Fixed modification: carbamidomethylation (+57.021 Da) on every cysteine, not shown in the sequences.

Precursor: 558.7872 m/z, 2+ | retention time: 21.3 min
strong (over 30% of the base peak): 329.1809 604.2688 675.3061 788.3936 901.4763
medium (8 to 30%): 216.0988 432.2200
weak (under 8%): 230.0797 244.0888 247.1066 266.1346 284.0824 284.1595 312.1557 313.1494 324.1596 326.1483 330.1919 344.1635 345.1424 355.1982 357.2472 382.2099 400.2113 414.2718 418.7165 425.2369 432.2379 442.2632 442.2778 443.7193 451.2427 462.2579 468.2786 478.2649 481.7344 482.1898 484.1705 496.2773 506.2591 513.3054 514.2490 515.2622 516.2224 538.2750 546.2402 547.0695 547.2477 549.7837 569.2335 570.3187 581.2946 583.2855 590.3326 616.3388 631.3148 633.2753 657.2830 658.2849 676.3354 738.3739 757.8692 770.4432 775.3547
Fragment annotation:
b2 216.0988
b3-NH3 312.1557
b3 329.1809
a4 414.2718
b4-NH3 425.2369
y4 432.2200
b4 442.2632
y9++ 451.2427
b5-NH3 496.2773
y10-H2O++ 506.2591
b5 513.3054
y10++ 515.2622
y5 547.2477
precursor-H2O++ 549.7837
b6 570.3187
y6 604.2688
y7-H2O 657.2830
y7-NH3 658.2849
y7 675.3061
b8-H2O 738.3739
y8 788.3936
y9 901.4763
Top hit: SQILAGDAEGR
Probability correct: 99%
Modified residues: none
Monoisotopic mass: 1115.5571 Da
Matched intensity: 85%
Cleavages seen: 7 of 10
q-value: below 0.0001
Protein: DUF2125 domain-containing protein (CCNA_02304, A0A0H3CBR5)
Protein's organism: Caulobacter vibrioides
Neutral mass: 1115.560 Da
Stretches of unproven order: A8-R11

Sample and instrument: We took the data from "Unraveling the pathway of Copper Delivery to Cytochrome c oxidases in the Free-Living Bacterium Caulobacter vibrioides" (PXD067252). The material is from Caulobacter vibrioides NA1000. Recorded for this sample: strain: NA1000; material: whole cells. The protease here was trypsin. Data were collected on timsTOF Pro.